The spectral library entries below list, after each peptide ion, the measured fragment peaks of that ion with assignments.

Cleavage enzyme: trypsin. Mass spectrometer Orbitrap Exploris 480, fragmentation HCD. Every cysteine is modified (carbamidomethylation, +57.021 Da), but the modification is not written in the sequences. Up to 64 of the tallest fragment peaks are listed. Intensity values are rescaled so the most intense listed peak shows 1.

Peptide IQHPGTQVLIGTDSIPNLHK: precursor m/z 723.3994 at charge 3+
147.114; 0.037 <y1>
156.078; 0.033
199.182; 0.071
212.104; 0.057 <internal PN>
217.083; 0.033 <internal TD>
235.121; 0.036 <internal HP>
242.151; 0.058 <b2>
266.164; 0.078 <y2-H2O>
284.173; 0.212 <y2>
286.106; 0.033
304.682; 0.043 <y5^2+>
325.189; 0.084 <internal IPN>
343.128; 0.037
361.139; 0.035 <internal GTDS>
367.705; 0.053
372.697; 0.042 <b7-H2O^2+>
379.211; 0.212 <b3>
381.700; 0.165 <b7^2+>
384.190; 0.060 <internal PGTQ>
397.259; 0.044 <y3>
417.237; 0.181
431.235; 0.277 <b8^2+>
434.253; 0.078
455.265; 0.035
456.212; 0.034
462.249; 0.112 <y8^2+>
473.780; 0.117
480.261; 0.053
483.259; 0.092 <internal PGTQV>
487.778; 0.087 <b9^2+>
521.250; 0.033
532.286; 0.034 <y10-H2O^2+>
590.346; 0.065
591.334; 0.045 <y5-NH3>
596.344; 0.091 <internal PGTQVL>
608.355; 1.000 <y5>
620.320; 0.082
634.338; 0.037 <b6>
709.429; 0.033
721.439; 0.082 <y6>
733.401; 0.079
744.383; 0.061 <b7-H2O>
748.380; 0.040
762.395; 0.329 <b7>
808.472; 0.171 <y7>
833.472; 0.068 <a8>
843.452; 0.035 <b8-H2O>
844.437; 0.035 <b8-NH3>
861.463; 0.640 <b8>
918.473; 0.033
923.499; 0.161 <y8>
935.465; 0.050
946.548; 0.051 <a9>
974.548; 0.478 <b9>
1024.551; 0.132 <y9>
1048.548; 0.033
1063.557; 0.091 <y10-H2O>
1081.572; 0.611 <y10>
1087.630; 0.106 <b10>
1144.667; 0.034
1176.648; 0.045 <y11-H2O>
1194.655; 0.209 <y11>
1307.745; 0.056 <y12>
1429.761; 0.039 <b14-H2O>
Conf.: 99%

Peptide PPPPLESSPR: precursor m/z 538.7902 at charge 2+
120.082; 0.019
126.056; 0.354
129.103; 0.011
167.119; 0.127 <a2>
175.120; 0.022 <y1>
181.117; 0.014
183.151; 0.048 <internal PL-CO>
195.114; 0.173 <b2>
211.145; 0.031 <internal PL>
243.641; 0.053
255.147; 0.034 <y2-NH3>
272.173; 0.019 <y2>
292.167; 0.016 <b3>
340.188; 0.010 <internal PLE>
389.221; 0.031 <b4>
393.214; 0.298 <y7^2+>
437.242; 0.017 <internal PPLE>
441.740; 1.000 <y8^2+>
446.238; 0.069 <y4>
490.267; 0.554 <y9^2+>
575.282; 0.103 <y5>
688.367; 0.106 <y6>
722.319; 0.010
785.421; 0.518 <y7>
852.463; 0.011
864.463; 0.023 <y8-H2O>
865.451; 0.038 <y8-NH3>
882.474; 0.782 <y8>
979.526; 0.168 <y9>
Conf.: 99%